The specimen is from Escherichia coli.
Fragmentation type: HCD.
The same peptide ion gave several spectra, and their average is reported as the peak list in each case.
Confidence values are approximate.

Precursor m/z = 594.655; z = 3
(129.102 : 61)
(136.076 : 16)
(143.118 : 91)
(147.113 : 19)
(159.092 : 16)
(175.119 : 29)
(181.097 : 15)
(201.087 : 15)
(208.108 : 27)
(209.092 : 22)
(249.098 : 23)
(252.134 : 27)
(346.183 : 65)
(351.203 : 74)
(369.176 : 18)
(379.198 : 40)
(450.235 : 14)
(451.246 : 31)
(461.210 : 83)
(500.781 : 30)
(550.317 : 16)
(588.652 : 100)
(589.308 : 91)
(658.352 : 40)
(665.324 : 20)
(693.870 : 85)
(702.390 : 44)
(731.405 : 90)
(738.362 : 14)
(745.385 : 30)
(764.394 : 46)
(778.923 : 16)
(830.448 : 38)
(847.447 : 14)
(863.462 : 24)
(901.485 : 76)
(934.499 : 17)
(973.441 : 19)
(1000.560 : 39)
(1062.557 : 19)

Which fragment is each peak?
y1 +R 175.119 | y3 +GN 346.183 | y4 +D 461.210 | y5 +K 589.308 | y6 +I 702.390 | y7 +Q 830.448 | y8 +A 901.485 | y8^2 451.246 | y9 +V 1000.560 | y9^2 500.781 | y10^2 +V 550.317 | y12^2 +ES 658.352 | y13^2 +A 693.870 | y15^2 +AV 778.923 | b2-H2O 208.108 | b2-NH3 209.092 | b4-NH3 379.198 | b5-NH3 450.235 | b7-H2O 665.324 | b8-H2O 764.394 | b9-H2O 863.462 | b10-H2O 934.499 | b11-H2O 1062.557 | p-H2O^3 588.652 | internal AE 201.087

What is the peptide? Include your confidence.
QPAVAESVVAQIKDGNR 99%

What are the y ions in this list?
y1, y3, y4, y5, y6, y7, y8, y9, y10, y12, y13 and y15.

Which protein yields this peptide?
Phospho-2-dehydro-3-deoxyheptonate aldolase, Tyr-sensitive (aroF, P00888), residues 279 to 295.

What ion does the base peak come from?
mz=588.652; ion=p-H2O^3; description=the whole peptide after loss of water

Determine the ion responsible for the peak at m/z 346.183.
The m/z 346.183 peak is y3, meaning the last 3 residues (GNR), charge 1+.